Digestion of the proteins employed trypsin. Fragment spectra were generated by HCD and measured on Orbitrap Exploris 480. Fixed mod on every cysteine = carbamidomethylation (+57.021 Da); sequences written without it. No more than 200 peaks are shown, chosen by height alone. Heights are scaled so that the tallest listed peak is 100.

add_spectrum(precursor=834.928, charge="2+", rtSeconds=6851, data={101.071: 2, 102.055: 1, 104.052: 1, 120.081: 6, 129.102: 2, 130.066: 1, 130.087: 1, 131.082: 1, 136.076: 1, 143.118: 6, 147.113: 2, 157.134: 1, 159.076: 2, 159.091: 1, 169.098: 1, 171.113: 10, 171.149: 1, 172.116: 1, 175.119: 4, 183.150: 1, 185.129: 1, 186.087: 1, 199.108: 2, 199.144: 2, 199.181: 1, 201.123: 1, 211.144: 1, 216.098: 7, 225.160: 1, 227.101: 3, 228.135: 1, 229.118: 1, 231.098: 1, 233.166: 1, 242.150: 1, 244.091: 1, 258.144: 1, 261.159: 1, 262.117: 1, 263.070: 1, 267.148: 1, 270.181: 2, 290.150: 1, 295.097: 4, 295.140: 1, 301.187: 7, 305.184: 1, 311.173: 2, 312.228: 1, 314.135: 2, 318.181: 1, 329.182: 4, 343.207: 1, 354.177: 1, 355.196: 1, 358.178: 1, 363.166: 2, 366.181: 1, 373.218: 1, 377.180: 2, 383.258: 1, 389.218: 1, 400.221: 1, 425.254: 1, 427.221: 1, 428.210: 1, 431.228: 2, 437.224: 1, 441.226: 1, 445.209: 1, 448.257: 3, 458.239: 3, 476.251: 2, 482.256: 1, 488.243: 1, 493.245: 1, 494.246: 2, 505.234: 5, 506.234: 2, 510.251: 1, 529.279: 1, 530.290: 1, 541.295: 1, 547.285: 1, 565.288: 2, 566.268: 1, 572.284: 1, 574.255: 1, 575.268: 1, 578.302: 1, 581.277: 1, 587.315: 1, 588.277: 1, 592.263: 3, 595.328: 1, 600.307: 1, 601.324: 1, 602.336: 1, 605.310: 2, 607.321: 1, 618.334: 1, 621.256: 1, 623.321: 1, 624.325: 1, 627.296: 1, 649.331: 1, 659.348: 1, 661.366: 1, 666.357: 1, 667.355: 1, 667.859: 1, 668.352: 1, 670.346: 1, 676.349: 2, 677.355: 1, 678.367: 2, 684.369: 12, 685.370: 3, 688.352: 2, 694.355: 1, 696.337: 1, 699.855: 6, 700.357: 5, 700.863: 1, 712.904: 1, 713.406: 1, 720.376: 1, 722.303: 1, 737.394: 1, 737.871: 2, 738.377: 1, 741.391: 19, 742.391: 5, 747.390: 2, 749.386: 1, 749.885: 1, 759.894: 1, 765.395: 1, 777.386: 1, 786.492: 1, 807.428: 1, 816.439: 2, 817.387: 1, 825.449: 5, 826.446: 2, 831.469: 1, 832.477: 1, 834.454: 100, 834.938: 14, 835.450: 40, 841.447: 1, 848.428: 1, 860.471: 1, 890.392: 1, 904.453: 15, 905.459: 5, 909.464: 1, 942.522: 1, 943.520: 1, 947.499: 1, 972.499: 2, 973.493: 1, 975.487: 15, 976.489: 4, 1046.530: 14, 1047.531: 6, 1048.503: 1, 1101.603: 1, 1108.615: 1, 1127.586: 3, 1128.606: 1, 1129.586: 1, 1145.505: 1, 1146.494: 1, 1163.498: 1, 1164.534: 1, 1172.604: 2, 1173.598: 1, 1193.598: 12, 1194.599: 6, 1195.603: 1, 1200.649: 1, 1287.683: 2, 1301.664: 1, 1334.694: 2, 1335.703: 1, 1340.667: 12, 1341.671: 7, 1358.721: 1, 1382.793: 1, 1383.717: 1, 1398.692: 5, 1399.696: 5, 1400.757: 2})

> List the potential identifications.
- SAGIFFAAYGPPISDR | good

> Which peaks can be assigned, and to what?
175.12 y1
290.15 y2
377.18 y3
587.32 y5
684.37 y6
741.39 y7
904.45 y8
975.49 y9
1046.53 y10
1193.60 y11
1340.67 y12
159.08 b2
216.10 b3
329.18 b4
476.25 b5
623.32 b6
694.36 b7
765.40 b8
666.36 y6-H2O
311.17 b4-H2O
458.24 b5-H2O
605.31 b6-H2O
676.35 b7-H2O
747.39 b8-H2O
131.08 a2
301.19 a4
448.26 a5
595.33 a6
143.12 int GI-CO
171.11 int GI
183.15 int PI-CO
201.12 int IS
211.14 int PI
233.17 int IF-CO
242.15 int AGI
261.16 int IF
318.18 int GIF
363.17 int AAYG
366.18 int FFA
389.22 int AGIF
120.08 immonium F
136.08 immonium Y
172.12 int GI 13C
667.36 y6-H2O 13C
677.36 b7-H2O 13C
685.37 y6 13C
742.39 y7 13C
905.46 y8 13C
976.49 y9 13C
1047.53 y10 13C
1194.60 y11 13C
1195.60 y11 13C2
1341.67 y12 13C
Probably mixed in: TPTYGSDPAWSPLM[Oxidation]E/2 at m/z 834.37, with b2 199.11, y2 295.10, y4 505.23, y5 592.26, b7 722.30, b9 890.39, b11 1163.50